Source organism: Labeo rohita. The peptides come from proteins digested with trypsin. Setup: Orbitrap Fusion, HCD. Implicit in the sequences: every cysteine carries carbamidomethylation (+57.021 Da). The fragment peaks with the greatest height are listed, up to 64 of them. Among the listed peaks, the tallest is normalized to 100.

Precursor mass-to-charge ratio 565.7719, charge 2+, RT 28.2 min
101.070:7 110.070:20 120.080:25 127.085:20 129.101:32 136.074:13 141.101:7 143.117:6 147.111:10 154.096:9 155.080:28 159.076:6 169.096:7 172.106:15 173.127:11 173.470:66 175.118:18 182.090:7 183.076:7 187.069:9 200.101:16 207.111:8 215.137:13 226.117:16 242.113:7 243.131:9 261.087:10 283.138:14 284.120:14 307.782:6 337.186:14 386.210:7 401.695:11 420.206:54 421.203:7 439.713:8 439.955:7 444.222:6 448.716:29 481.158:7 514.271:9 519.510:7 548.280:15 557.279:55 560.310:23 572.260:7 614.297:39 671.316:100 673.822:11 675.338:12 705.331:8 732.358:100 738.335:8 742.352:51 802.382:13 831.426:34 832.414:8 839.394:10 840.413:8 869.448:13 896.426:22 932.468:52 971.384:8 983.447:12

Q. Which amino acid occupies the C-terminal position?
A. Arginine, symbol R.

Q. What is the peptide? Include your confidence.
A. FSGPAGGGGGGGPR
Confidence: confident

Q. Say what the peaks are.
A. 671.32: y9, 557.28: y7, 420.21: y11++, 742.35: y10, 614.30: y8, 448.72: y12++, 120.08: imm(F), 896.43: y12, 175.12: y1, 226.12: GPA internal, 283.14: GPAG internal, 983.45: y13, 207.11: a2, 386.21: y4, 242.11: SGP internal

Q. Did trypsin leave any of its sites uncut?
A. There are none.